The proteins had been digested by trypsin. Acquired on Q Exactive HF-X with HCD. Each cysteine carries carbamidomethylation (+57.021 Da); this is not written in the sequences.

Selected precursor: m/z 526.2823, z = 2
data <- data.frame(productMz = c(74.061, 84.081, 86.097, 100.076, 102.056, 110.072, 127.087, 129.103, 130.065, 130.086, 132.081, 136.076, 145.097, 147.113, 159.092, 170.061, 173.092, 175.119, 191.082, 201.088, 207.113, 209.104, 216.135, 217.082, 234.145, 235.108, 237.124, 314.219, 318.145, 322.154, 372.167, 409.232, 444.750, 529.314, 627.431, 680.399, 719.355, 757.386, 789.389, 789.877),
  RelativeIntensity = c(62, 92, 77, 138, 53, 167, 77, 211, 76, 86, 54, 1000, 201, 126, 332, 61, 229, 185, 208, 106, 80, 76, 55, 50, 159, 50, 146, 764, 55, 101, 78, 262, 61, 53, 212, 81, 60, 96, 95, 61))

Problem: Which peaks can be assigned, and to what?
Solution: 147.11 = y1 | 234.15 = y2 | 680.40 = y6 | 409.23 = y7++ | 444.75 = y8++ | 235.11 = b2 | 372.17 = b3 | 719.36 = b6 | 129.10 = y1-H2O | 130.09 = y1-NH3 | 216.14 = y2-H2O | 207.11 = a2 | 84.08 = imm. K-NH3 | 86.10 = imm. L/I | 110.07 = imm. H | 136.08 = imm. Y

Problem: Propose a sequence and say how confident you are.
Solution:
* YAHAYLVSK (99%)

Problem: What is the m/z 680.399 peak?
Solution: Peak m/z 680.399 -> y6: the last 6 residues (AYLVSK), charge 1+.

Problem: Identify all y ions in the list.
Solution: y1, y2, y6, y7 and y8.